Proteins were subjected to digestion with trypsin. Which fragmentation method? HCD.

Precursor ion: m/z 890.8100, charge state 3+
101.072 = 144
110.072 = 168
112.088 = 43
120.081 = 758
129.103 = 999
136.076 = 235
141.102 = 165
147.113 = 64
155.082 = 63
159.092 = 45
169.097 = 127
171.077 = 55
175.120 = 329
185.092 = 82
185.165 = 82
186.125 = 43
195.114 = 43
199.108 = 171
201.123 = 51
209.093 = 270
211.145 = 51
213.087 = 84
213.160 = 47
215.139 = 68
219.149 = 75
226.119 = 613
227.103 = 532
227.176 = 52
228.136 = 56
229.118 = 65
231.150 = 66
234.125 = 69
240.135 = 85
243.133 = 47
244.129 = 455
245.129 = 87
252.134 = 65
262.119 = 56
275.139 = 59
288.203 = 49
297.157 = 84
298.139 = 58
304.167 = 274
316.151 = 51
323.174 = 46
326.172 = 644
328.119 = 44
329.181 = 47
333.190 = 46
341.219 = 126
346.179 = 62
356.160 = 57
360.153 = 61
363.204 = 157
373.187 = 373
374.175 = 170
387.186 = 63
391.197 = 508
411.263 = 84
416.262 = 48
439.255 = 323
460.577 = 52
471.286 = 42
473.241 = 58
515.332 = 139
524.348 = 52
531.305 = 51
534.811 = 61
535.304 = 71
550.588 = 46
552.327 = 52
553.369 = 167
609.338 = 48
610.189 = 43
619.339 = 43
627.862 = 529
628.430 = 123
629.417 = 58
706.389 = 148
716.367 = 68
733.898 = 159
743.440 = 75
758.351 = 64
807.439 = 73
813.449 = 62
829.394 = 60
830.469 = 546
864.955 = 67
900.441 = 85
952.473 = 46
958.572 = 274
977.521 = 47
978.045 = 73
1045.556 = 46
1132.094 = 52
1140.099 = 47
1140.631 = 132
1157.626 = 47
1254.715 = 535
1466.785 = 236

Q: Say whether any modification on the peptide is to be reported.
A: Yes, namely deamidation on N9.

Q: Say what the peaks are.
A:
- imm(Q), 101.07
- imm(R-NH3), 112.09
- imm(F), 120.08
- internal PA-CO, 141.10
- internal PA, 169.10
- y1, 175.12
- internal PD-CO, 185.09
- internal VI-CO, 185.17
- internal EV-CO, 201.12
- internal PD, 213.09
- internal VI, 213.16
- b2-H2O, 226.12
- b2-NH3, 227.10
- internal II, 227.18
- internal VQ, 228.14
- internal EV, 229.12
- b2, 244.13
- internal FP, 245.13
- y2, 288.20
- internal PAQ, 297.16
- internal SDI-H2O, 298.14
- internal SDI, 316.15
- internal PEV, 326.17
- internal IVQ, 341.22
- internal N(+0.98)FP, 360.15
- a3, 363.20
- b3-H2O, 373.19
- b3-NH3, 374.18
- b3, 391.20
- y3, 416.26
- internal PEVI, 439.26
- internal FPEV, 473.24
- y4, 515.33
- y9-H2O++, 534.81
- y9-NH3++, 535.30
- y11-NH3++, 619.34
- y11++, 627.86
- b6, 716.37
- y13++, 733.90
- y6, 743.44
- y14++, 807.44
- y7-NH3, 813.45
- y7, 830.47
- y15++, 864.96
- y8, 958.57
- y17++, 978.05
- y20-NH3++, 1132.09
- y20++, 1140.63
- y11, 1254.72
- y13, 1466.79

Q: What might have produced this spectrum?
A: DKFPEVIIN(+0.98)FPDPAQKSDIVQLR (very strong, 99%)

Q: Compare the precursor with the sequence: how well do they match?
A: That is an error of +0.6 ppm, since the calculated m/z is 890.8094.